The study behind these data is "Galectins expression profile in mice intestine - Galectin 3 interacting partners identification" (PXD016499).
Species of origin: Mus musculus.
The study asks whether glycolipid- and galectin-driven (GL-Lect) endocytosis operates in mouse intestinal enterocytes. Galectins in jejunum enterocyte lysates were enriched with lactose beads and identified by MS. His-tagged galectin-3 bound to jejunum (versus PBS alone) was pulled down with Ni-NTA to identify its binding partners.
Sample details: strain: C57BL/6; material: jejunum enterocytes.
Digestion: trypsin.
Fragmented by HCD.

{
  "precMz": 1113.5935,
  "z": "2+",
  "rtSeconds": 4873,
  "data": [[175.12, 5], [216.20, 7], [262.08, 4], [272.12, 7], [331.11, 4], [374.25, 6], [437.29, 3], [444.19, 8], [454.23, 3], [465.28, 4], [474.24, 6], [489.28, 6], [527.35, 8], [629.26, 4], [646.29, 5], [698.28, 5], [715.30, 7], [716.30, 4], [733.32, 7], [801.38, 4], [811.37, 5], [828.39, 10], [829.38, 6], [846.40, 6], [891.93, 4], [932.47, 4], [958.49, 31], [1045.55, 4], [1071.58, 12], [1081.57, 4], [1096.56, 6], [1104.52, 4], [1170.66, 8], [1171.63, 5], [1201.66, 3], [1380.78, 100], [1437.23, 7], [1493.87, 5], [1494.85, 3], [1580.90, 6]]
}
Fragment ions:
1380.78,y13
958.49,y9
1071.58,y10
828.39,b8-H2O
1170.66,y11
272.12,b3
733.32,b7
715.30,b7-H2O
374.25,y3
829.38,b8-NH3
846.40,b8
1580.90,y15
474.24,int VINM[+15.9949]
489.28,y4
1493.87,y14
646.29,b6
175.12,y1
716.30,b7-NH3
262.08,int NM[+15.9949]
629.26,b6-NH3
Proposed sequence: DGVINM[+15.9949]SIPIVLPVSADDKAR, very high, 99%
Chemical formula: C96H164N26O32S
Mass error: -0.1 ppm
Intensity explained: 72%
Backbone bonds with an ion: 10 of 20